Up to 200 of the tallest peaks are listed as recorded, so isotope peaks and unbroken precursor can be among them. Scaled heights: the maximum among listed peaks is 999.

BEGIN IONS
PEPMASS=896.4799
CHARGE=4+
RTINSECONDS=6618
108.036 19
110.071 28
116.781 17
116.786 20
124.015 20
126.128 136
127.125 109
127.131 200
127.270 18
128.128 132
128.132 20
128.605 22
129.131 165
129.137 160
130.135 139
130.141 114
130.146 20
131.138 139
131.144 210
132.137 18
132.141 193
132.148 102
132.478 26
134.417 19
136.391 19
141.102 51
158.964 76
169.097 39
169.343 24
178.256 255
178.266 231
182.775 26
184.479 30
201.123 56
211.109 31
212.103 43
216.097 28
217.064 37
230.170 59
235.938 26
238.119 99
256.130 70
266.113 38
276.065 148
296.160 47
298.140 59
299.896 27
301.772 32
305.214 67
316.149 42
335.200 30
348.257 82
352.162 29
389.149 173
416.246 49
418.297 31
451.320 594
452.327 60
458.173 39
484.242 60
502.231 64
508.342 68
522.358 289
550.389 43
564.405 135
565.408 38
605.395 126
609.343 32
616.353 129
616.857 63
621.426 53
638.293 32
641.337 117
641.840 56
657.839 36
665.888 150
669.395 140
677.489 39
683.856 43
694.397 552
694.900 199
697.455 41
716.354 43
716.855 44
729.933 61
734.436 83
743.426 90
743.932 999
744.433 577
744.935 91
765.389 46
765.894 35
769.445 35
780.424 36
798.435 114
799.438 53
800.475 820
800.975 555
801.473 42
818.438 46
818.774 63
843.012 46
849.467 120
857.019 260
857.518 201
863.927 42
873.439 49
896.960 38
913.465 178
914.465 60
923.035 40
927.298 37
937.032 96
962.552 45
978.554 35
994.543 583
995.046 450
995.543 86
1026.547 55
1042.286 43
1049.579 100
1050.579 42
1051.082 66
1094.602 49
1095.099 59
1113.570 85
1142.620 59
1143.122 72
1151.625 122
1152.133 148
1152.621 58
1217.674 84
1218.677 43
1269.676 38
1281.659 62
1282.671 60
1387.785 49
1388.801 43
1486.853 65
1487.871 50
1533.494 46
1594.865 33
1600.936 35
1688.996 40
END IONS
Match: [TMTpro]-LGRPSLSSEVGVIIC[Carbamidomethyl]DISNPASLDEM[Oxidation]AK[TMTpro]
Confidence: high, 99%
Formula: C141[13C]14H262N36[15N]4O51S2
Matched intensity: 80%
Backbone bonds with an ion: 19 of 27
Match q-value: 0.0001
Taxon: Mus musculus
Observed mass: 3581.890 Da
Annotation:
451.320 → y1
522.358 → y2
669.395 → y3
335.200 → y3++
798.435 → y4
913.465 → y5
1026.547 → y6
1113.570 → y7
1281.659 → y9
641.337 → y9++
418.297 → b1
616.353 → b9++
665.888 → b10++
1387.785 → b11
694.397 → b11++
1486.853 → b12
743.932 → b12++
800.475 → b13++
857.019 → b14++
937.032 → b15++
994.543 → b16++
1051.082 → b17++
1094.602 → b18++
1151.625 → b19++
605.395 → y3-CH4SO
734.436 → y4-CH4SO
780.424 → y4-H2O
849.467 → y5-CH4SO
962.552 → y6-CH4SO
1049.579 → y7-CH4SO
1217.674 → y9-CH4SO
609.343 → y9-CH4SO++
1142.620 → b19-H2O++
141.102 → internal PA-CO
169.097 → internal PA
201.123 → internal SL
212.103 → internal NP
238.119 → internal PAS-H2O
256.130 → internal PAS
276.065 → internal C[Carbamidomethyl]D
298.140 → internal SEV-H2O
316.149 → internal SEV
389.149 → internal IC[Carbamidomethyl]D
484.242 → internal PASLD
502.231 → internal IIC[Carbamidomethyl]D
305.214 → cleaved tag
126.128 → tag reporter
127.125 → tag reporter
127.131 → tag reporter
128.128 → tag reporter
128.132 → tag reporter
129.131 → tag reporter
129.137 → tag reporter
130.135 → tag reporter
130.141 → tag reporter
130.146 → tag reporter
131.138 → tag reporter
131.144 → tag reporter
132.137 → tag reporter
132.141 → tag reporter
132.148 → tag reporter
452.327 → y1 M+1
616.857 → b9++ M+1
641.840 → y9++ M+1
694.900 → b11++ M+1
744.433 → b12++ M+1
744.935 → b12++ M+2
799.438 → y4 M+1
800.975 → b13++ M+1
801.473 → b13++ M+2
857.518 → b14++ M+1
914.465 → y5 M+1
995.046 → b16++ M+1
995.543 → b16++ M+2
1050.579 → y7-CH4SO M+1
1095.099 → b18++ M+1
1143.122 → b19-H2O++ M+1
1152.133 → b19++ M+1
1218.677 → y9-CH4SO M+1
1282.671 → y9 M+1

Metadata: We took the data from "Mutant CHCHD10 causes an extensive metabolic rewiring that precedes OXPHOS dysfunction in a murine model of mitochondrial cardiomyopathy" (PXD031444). Sample source (organism): Mus musculus. Conditions of this sample: material: heart. The protease used was trypsin. Acquisition: HCD on Orbitrap Fusion Lumos.